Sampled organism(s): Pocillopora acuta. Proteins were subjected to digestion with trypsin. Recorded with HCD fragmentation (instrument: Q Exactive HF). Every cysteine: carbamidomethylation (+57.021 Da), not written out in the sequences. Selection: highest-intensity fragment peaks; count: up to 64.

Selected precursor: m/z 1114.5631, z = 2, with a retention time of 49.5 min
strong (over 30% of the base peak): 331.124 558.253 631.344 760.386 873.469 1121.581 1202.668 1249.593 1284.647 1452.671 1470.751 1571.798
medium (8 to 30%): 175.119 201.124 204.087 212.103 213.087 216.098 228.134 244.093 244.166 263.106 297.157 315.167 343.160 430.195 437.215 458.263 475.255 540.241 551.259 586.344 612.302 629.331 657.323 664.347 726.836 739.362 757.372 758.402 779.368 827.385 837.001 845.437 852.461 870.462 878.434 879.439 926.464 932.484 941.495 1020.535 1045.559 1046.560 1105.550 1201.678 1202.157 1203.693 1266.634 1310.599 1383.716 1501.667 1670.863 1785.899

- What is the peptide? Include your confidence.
  AGVSQDVTSVYTFLEGVEQAK, probability 0.90

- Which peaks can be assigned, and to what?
  y2-NH3 = 201.124; int SQ = 216.098; b3 = 228.134; int QD = 244.093; b4-H2O = 297.157; b4 = 315.167; int SQD = 331.124; int QDV = 343.160; int VSQD = 430.195; y4 = 475.255; b6-H2O = 540.241; b6 = 558.253; a7 = 629.331; y6 = 631.344; b7 = 657.323; y7 = 760.386; b9-H2O = 827.385; y8 = 873.469; b10-H2O = 926.464; y9 = 1020.535; precursor-H2O^2 = 1105.550; y10 = 1121.581; y11-H2O = 1266.634; y11 = 1284.647; y12 = 1383.716; y13 = 1470.751; y14 = 1571.798; y15 = 1670.863; y16 = 1785.899

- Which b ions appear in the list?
  b3, b4, b6 and b7.

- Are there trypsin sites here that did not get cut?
  Missed sites: 0.